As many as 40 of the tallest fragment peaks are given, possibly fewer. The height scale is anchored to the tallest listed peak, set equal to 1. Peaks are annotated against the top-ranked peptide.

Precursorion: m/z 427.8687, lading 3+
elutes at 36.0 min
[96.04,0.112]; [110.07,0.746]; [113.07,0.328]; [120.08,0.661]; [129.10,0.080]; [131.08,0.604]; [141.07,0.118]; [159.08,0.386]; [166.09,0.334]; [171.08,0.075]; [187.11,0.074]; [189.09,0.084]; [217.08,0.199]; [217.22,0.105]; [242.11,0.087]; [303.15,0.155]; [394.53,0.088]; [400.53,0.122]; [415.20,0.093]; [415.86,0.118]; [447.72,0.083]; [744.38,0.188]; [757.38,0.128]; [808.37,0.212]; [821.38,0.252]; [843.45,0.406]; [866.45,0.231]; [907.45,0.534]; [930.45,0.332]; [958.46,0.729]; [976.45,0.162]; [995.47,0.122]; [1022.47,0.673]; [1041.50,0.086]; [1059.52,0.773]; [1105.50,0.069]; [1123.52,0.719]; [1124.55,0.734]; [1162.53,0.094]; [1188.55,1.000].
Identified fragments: 110.07 [H immonium]; 120.08 [F immonium]; 131.08 [a2]; 141.07 [b2-H2O]; 159.08 [b2]; 166.09 [y1]; 189.09 [int(TD-CO)]; 217.08 [int(TD)]; 242.11 [b3-H2O]; 303.15 [y2]; 744.38 [y6-CH4SO]; 808.37 [y6]; 843.45 [y7-CH4SO]; 907.45 [y7]; 1022.47 [y8]; 1059.52 [y9-CH4SO]; 1123.52 [y9]
Sequence: GTTDVTRTM[+15.9949]HF
Conf.: 0.99
Modified residues: oxidation on M9 | Elemental formula: C53H84N16O19S | Theoretical neutral mass: 1280.5819 Da | Residues the ladder does not order: G1-T2, T6-M9

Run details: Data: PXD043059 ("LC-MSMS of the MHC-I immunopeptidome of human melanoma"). Sampled organism(s): Homo sapiens. Sample details: extract: MHC class I immunoprecipitated peptides. Proteolytic digestion was not part of the sample preparation. The mass spectrometer used for acquisition was orbitrap.